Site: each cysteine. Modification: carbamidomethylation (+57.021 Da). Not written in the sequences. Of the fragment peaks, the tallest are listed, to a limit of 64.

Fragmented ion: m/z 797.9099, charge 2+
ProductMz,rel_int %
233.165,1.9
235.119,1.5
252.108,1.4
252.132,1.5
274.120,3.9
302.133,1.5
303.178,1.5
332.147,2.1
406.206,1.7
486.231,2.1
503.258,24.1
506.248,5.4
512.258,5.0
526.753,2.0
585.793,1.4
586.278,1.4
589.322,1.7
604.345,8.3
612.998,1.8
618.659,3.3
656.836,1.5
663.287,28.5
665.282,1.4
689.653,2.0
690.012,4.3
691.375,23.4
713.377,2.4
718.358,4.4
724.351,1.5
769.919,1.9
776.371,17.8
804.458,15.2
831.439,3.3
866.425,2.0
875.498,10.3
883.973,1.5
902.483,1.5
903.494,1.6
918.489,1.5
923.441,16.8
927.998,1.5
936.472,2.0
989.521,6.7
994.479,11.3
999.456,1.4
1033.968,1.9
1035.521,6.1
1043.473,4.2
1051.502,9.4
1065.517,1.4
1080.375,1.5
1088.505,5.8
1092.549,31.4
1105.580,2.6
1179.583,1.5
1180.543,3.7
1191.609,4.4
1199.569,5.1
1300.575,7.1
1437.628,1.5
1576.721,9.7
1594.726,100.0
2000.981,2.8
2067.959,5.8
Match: AQGFVGCALSSTIQR 0.90
Calculated mass: 1593.7933 Da; Precursor mass error: +7.5 ppm; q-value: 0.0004; Protein match: Methanethiol oxidase (SELENBP1, Q13228); Specificity: one end was not made by the enzyme; Residues the ladder does not order: A1-F4, S11-I13, Q14-R15
Fragment matches:
ion	m/z
y2	303.178
y5	604.345
y6	691.375
y7	804.458
y8	875.498
y9	1035.521
y10	1092.549
y11	1191.609
b5	503.258
b5-NH3	486.231

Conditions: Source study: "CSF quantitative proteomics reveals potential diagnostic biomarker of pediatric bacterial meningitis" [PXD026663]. The origin of the sample is Homo sapiens. The sample: material: cerebrospinal fluid. Enzyme: trypsin. Instrument used: Q Exactive. The peak lists were processed by MaxQuant, which moves fragments of known charge to their 1+ m/z.